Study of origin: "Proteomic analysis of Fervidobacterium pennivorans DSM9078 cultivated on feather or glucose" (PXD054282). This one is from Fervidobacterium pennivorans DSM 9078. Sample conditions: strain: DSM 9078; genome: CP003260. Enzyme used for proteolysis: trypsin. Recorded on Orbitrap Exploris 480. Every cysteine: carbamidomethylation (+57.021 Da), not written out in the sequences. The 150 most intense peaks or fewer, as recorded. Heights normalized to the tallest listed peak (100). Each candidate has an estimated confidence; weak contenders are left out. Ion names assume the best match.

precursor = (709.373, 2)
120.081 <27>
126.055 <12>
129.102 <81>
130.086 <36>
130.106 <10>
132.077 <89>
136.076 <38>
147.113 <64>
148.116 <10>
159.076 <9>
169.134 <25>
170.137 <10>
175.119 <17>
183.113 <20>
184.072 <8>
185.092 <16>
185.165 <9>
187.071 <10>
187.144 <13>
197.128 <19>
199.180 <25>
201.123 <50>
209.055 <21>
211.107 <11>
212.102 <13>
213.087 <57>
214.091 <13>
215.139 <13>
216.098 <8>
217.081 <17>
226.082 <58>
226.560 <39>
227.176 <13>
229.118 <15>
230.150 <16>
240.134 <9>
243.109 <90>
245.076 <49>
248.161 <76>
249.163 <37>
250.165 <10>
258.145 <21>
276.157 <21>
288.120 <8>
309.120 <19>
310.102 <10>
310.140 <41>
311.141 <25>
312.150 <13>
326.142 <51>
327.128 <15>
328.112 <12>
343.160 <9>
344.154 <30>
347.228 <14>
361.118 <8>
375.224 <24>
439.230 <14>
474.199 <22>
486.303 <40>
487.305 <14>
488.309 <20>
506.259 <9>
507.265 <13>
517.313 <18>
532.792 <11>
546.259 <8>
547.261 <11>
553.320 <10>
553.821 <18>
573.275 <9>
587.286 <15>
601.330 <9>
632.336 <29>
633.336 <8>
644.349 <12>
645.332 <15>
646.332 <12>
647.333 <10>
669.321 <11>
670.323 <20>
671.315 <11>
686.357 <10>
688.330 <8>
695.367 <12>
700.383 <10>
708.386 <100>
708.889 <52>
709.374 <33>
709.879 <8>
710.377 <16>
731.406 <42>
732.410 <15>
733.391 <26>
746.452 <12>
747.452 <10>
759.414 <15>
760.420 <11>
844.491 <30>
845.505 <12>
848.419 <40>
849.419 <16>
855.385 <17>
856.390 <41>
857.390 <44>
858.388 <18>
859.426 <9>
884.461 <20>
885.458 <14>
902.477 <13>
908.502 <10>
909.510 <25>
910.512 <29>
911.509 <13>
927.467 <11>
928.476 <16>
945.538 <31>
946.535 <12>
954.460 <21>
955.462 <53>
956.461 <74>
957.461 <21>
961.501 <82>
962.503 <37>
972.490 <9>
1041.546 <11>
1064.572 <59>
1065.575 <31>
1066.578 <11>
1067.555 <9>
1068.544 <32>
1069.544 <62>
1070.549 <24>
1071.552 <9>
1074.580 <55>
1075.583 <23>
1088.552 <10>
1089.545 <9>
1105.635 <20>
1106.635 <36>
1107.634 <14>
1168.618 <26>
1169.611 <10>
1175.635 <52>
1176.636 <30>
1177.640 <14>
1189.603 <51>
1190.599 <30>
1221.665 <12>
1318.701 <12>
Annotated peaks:
y1	147.11
y2	276.16
y3	375.22
y4	488.31
y6	733.39
y7	848.42
y8	961.50
y9	1074.58
y10	1175.64
b2	243.11
b3	344.15
y1-H2O	129.10
y1-NH3	130.09
y2-H2O	258.15
b2-NH3	226.08
b3-NH3	327.13
b4-H2O	439.23
precursor^2	709.37
LDN internal	343.16
DNM internal	361.12
LDNM internal	474.20
y1-H2O+i	130.11
y1+i	148.12
precursor^2+i	709.88
y7+i	849.42
y8+i	962.50
y9+i	1075.58
y10+i	1176.64
y10+2i	1177.64
Peptide call: NQTILDNMLVEK
Posterior probability: 0.99
Chemical formula: C60H104N16O21S
Calculated mass: 1416.7283 Da
Share of listed intensity explained: 26%
Backbone bonds with an ion: 9 of 11
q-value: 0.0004
Protein's organism: Fervidobacterium pennivorans
Termini: one end was not made by the enzyme
Order taken from the database: N1-Q2, N7-M8